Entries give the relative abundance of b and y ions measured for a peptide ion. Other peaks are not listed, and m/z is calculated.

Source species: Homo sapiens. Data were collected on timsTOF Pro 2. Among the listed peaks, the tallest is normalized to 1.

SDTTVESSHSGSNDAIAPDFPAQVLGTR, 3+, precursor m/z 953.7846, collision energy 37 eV
```text
333.1881,0.38 <y3>
446.2722,0.29 <y4>
504.2300,0.40 <b5>
545.3406,0.27 <y5>
600.8222,0.75 <y11++>
636.3408,0.74 <y12++>
645.2656,0.36 <b13++>
692.8828,0.28 <y13++>
728.4014,0.35 <y14++>
738.2977,1.00 <b15++>
744.4363,0.29 <y7>
794.8397,0.45 <b16++>
807.3367,0.26 <b8>
830.3583,0.50 <b17++>
841.4890,0.29 <y8>
878.8846,0.24 <b18++>
944.3956,0.28 <b9>
988.5574,0.33 <y9>
1031.4276,0.23 <b10>
1175.4811,0.23 <b12>
1200.6372,0.24 <y11>
1264.0828,0.31 <b25++>
1271.6743,0.20 <y12>
1475.5881,0.14 <b15>
1659.7092,0.16 <b17>
```

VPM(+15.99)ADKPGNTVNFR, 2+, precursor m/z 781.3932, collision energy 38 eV
```text
530.2279,0.66 <b5>
658.3229,0.56 <b6>
750.3893,1.00 <y6>
904.4636,0.60 <y8>
1032.5585,0.42 <y9>
1147.5854,0.71 <y10>
```

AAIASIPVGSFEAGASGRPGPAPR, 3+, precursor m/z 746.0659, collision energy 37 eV
```text
343.2088,0.23 <y3>
414.2347,0.28 <b5>
527.3188,0.24 <b6>
547.2967,0.28 <y12++>
594.3358,0.19 <y6>
728.8682,0.20 <y15++>
750.4370,0.20 <y7>
757.3790,0.29 <y16++>
806.9131,0.18 <y17++>
807.4584,0.18 <y8>
855.4395,1.00 <y18++>
911.9816,0.26 <y19++>
947.4945,0.06 <b21++>
955.4976,0.25 <y20++>
991.0161,0.20 <y21++>
1031.5394,0.23 <b23++>
1047.5582,0.16 <y22++>
```

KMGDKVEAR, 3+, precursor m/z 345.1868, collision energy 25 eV
```text
246.1561,0.44 <y2>
330.1809,0.55 <b6++>
375.1987,0.36 <y3>
387.7089,1.00 <y7++>
432.1911,0.25 <b4>
453.2291,0.53 <y8++>
474.2671,0.58 <y4>
560.2861,0.50 <b5>
602.3621,0.19 <y5>
717.3890,0.29 <y6>
774.4105,0.30 <y7>
```

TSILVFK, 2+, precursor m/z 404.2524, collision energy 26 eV
```text
294.1812,0.59 <y2>
302.1711,1.00 <b3>
393.2496,0.83 <y3>
415.2551,0.34 <b4>
506.3337,0.58 <y4>
619.4178,0.60 <y5>
706.4498,0.87 <y6>
```

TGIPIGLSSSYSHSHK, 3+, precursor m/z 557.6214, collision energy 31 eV
```text
272.1605,0.20 <b3>
298.1510,0.20 <y5++>
369.2133,0.22 <b4>
423.1987,0.11 <y7++>
508.2627,0.12 <y4>
510.2307,0.16 <y9++>
539.3188,0.13 <b6>
566.7727,0.26 <y10++>
595.2834,0.44 <y11++>
595.2947,0.45 <y5>
651.8255,0.31 <y12++>
700.3519,1.00 <y13++>
758.3580,0.01 <y6>
785.4046,0.19 <y15++>
826.4669,0.17 <b9>
845.3900,0.15 <y7>
932.4221,0.13 <y8>
1019.4541,0.11 <y9>
1132.5382,0.17 <y10>
1189.5596,0.18 <y11>
1302.6437,0.05 <y12>
```